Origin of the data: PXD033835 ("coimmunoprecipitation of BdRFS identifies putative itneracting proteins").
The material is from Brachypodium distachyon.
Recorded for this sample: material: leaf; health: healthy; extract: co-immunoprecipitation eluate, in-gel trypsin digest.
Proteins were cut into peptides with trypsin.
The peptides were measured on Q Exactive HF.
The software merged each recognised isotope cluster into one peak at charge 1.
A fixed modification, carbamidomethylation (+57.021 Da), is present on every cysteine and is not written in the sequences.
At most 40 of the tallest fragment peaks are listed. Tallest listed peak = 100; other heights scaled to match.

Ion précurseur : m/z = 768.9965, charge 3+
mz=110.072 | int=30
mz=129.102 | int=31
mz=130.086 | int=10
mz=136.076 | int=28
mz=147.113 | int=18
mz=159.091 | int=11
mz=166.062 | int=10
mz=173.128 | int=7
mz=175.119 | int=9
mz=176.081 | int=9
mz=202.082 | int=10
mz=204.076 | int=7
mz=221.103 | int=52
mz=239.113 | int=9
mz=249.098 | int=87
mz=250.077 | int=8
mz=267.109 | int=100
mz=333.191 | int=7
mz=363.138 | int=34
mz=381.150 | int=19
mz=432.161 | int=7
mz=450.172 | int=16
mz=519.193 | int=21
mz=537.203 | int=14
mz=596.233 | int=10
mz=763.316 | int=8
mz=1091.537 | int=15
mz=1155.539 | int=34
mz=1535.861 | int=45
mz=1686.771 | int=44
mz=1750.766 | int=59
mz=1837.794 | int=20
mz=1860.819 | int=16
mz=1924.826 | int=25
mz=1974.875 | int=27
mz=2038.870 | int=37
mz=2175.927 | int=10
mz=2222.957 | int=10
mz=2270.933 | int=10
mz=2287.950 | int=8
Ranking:
* EHNSSPGYYDGRYWT(fo)MWK 0.35
Measured neutral mass: 2303.968 Da
Identified fragments: 110.072 is imm. H, 129.102 is y1-H2O, 130.086 is y1-NH3, 136.076 is imm. Y, 147.113 is y1, 159.091 is imm. W, 202.082 is internal-NS, 239.113 is a2, 249.098 is b2-H2O, 267.109 is b2, 333.191 is y2, 363.138 is b3-H2O, 381.150 is b3, 450.172 is b4-H2O, 537.203 is b5-H2O, 596.233 is internal-PGYYD, 763.316 is precursor-NH3³⁺, 1155.539 is y8, 1750.766 is y13, 1837.794 is y14, 1924.826 is y15, 2038.870 is y16, 2175.927 is y17